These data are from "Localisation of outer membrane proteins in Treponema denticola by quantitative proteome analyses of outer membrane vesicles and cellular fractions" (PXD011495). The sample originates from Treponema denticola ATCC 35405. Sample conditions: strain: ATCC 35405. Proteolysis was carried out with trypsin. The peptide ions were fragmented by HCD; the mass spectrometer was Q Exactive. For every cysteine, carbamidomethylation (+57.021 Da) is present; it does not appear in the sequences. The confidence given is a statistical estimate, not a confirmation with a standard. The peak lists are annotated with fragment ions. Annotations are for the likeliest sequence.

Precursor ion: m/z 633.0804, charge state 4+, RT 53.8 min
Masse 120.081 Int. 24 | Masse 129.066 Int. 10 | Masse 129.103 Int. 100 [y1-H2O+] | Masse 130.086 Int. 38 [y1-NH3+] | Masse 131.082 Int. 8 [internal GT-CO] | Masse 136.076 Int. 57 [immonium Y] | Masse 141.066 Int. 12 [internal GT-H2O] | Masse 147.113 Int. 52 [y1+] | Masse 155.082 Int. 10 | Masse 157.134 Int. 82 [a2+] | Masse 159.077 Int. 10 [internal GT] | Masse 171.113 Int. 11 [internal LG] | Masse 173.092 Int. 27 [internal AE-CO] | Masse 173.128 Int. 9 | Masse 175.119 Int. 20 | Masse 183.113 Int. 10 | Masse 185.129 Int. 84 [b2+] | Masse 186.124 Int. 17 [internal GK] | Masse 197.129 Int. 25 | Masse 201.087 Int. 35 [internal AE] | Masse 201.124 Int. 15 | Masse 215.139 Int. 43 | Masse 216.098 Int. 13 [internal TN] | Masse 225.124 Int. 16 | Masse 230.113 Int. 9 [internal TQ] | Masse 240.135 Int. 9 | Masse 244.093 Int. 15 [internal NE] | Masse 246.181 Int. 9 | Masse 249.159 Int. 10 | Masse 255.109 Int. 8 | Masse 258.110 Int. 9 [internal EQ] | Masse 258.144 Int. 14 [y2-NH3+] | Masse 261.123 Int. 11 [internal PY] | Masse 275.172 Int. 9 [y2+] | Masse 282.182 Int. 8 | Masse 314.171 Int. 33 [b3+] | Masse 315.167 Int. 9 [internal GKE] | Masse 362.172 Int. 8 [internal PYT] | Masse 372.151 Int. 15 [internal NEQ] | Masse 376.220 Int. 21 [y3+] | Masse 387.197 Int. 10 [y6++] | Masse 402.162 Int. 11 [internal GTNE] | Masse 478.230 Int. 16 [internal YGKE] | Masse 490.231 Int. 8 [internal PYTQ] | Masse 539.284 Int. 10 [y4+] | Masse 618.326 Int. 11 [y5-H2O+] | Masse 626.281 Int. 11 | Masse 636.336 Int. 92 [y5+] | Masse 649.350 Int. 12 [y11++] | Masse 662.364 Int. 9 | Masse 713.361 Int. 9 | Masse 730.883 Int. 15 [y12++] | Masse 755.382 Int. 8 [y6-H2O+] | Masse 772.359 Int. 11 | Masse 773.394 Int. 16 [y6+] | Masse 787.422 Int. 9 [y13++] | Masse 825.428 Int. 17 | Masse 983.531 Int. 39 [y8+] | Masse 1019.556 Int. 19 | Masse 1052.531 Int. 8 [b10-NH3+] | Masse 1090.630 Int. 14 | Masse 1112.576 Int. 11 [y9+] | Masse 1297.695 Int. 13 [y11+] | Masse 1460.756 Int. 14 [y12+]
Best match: IAELGTNEQIYGKEPLHPYTQK
Estimated confidence: high
Calculated mass: 2528.2911 Da | Error: +0.5 ppm | Matched intensity: 76% | Cleavages seen: 13 of 21 | Protein: Oligopeptide/dipeptide ABC transporter, ATP-binding protein (TDE_1075, Q73NS7) | Residues: 236-257 | Protein's organism: Treponema denticola | Neutral mass: 2528.292 Da | Residues the ladder does not order: I1-A2, L4-Q9, G12-K13, P15-L16